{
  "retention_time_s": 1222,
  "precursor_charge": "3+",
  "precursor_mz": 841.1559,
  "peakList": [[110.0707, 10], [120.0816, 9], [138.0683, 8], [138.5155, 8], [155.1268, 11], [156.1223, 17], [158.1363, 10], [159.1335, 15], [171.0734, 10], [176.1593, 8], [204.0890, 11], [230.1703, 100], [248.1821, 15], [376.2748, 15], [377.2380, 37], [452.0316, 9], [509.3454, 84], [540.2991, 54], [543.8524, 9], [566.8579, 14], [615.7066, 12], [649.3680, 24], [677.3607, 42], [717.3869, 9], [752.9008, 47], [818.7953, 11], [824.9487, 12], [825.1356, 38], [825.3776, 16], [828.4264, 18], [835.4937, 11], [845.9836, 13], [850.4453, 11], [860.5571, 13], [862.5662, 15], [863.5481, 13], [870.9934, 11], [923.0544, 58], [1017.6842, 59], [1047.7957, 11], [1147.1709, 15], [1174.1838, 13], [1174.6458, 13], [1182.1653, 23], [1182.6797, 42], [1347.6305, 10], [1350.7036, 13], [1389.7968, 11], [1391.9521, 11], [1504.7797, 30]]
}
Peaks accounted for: 376.2748 [y1], 1017.6842 [y5], 509.3454 [y5 2+], 566.8579 [y6 2+], 923.0544 [y10 2+], 615.7066 [y10 3+], 377.2380 [b1], 540.2991 [b2], 677.3607 [b3], 1504.7797 [b8], 752.9008 [b8 2+], 649.3680 [a3], 828.4264 [internal PEK(+229.16)ED], 110.0707 [immonium H], 120.0816 [immonium F], 230.1703 [cleaved tag]
Sequence: (+229.16)-FYHPEK(+229.16)EDGK(+229.16)LNK(+229.16) (0.99)
PTMs: a TMT 6/10/11-plex tag on the N-terminus, a TMT 6/10/11-plex tag on K6, a TMT 6/10/11-plex tag on K10 and a TMT 6/10/11-plex tag on K13; Chemical formula: C105[13C]16H189N23[15N]4O30; Calculated mass: 2520.4512 Da; Error: -2.1 ppm; Share of listed intensity explained: 57%; Observed mass: 2520.446 Da

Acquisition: Taxon: Homo sapiens. Experimental condition: material: vitreous humor. The protease here was trypsin. Note that the data were acquired on Orbitrap Exploris 480 with HCD fragmentation.